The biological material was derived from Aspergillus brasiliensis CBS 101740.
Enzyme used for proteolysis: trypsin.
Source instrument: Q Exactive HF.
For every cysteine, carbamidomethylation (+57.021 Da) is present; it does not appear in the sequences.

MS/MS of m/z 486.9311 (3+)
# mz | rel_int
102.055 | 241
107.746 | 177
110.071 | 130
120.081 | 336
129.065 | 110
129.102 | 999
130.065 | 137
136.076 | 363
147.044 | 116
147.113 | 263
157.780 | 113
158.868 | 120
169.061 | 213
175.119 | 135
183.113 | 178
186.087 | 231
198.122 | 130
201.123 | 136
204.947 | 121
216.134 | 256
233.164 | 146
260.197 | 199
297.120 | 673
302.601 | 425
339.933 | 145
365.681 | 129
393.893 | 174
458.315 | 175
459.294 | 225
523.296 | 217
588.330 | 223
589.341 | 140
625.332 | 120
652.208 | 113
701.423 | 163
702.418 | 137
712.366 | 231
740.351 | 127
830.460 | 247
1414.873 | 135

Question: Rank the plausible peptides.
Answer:
- EGQVSKELEAQLK, probability 99%

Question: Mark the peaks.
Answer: 102.055 is a1; 129.102 is y1-H2O; 147.113 is y1; 169.061 is b2-H2O; 260.197 is y2; 297.120 is b3-H2O; 459.294 is y4; 523.296 is y9++; 588.330 is y5; 701.423 is y6; 740.351 is b7-H2O; 830.460 is y7

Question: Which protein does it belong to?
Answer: ATP synthase subunit alpha (ASPBRDRAFT_43049, A0A1L9UJ47), residues 443 to 455.

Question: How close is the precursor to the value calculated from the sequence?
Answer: Error in ppm: -0.8 (calculated m/z 486.9315).

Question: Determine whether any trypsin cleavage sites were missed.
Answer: The count is 1, after K6.

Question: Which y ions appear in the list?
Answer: y1, y2, y4, y5, y6, y7 and y9.